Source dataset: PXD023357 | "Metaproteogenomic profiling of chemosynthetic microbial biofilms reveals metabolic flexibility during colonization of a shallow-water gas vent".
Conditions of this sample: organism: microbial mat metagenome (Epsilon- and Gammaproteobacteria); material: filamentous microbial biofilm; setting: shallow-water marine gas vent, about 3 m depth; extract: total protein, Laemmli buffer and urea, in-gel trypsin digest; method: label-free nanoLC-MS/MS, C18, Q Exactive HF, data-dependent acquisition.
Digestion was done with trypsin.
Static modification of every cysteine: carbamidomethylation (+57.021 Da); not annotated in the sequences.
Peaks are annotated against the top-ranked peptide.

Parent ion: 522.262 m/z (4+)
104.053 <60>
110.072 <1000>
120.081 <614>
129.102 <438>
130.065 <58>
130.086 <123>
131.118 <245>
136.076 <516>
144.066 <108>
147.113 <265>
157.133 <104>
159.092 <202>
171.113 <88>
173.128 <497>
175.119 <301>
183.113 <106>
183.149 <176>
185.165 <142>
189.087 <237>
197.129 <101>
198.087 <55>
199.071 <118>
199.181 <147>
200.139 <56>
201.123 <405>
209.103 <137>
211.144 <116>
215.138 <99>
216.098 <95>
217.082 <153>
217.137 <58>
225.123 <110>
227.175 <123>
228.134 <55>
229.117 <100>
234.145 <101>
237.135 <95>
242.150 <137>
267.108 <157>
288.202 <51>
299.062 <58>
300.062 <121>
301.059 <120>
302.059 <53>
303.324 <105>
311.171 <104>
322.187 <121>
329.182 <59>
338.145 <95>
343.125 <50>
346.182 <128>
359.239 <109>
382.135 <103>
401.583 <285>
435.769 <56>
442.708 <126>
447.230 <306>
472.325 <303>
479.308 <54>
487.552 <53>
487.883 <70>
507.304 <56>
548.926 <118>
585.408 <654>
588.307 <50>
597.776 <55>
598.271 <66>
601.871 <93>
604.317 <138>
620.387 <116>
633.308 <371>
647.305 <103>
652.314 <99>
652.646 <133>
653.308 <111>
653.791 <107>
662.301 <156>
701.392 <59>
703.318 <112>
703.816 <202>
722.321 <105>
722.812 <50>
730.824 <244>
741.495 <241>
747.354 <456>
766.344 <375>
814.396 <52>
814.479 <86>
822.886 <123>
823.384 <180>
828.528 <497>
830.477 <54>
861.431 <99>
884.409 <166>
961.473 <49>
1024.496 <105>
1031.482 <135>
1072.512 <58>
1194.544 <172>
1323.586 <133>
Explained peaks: 110.072 [imm(H)], 120.081 [imm(F)], 136.076 [imm(Y)], 747.354 [y6], 766.344 [y12²⁺], 633.308 [y5], 447.230 [y4], 175.119 [y1], 730.824 [y11²⁺], 159.092 [imm(W)], 823.384 [y13²⁺+i], 1194.544 [y9], 884.409 [y7], 662.301 [y10²⁺], 242.150 [b2], 1031.482 [y8], 1323.586 [y10], 346.182 [y3], 442.708 [y7²⁺], 822.886 [y13²⁺], 322.187 [int(IAH)], 548.926 [y13³⁺], 225.123 [b2-NH3], 653.791 [y10-NH3²⁺], 311.171 [b3-H2O], 338.145 [int(AHE)], 487.883 [y11³⁺+i], 329.182 [b3], 597.776 [y9²⁺], 487.552 [y11³⁺]
Match: IQSIIAHEYFHNWTGNR
Chance of being right: 0.99
Alternative assignments: nothing close
Calculated mass: 2085.0181 Da
Share of listed intensity explained: 41%
Cleavages seen: 14 of 16
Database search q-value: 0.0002
Observed mass: 2085.019 Da
Residues the ladder does not order: I1-Q2, G15-N16